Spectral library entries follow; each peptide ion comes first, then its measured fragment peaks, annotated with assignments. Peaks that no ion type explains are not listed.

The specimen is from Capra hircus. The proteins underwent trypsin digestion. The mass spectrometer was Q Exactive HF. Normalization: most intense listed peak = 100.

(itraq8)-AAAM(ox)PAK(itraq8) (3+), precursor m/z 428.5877
141.102	10	internal PA-28
169.097	4	internal PA
305.207	9	intact tag
310.206	9	y3^2+
376.245	46	b1
407.254	5	parent-64^3+
419.287	12	a2
447.283	100	b2
451.315	28	y1
490.324	12	a3
518.319	82	b3
522.351	16	y2
601.358	4	b4-64
619.404	22	y3
665.353	6	b4
Conf.: 0.99

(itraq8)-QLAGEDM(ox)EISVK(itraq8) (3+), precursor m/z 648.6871
102.055	22	immonium E
263.070	17	internal DM(ox)
302.099	14	internal GED
433.266	88	b1
451.314	100	y1
518.355	10	a2
546.349	49	b2
550.383	25	y2
617.390	53	b3
637.415	67	y3
674.419	18	b4
750.500	16	y4
803.462	19	b5
918.479	63	b6
1130.565	11	b8-64
1194.557	12	b8
Conf.: 0.99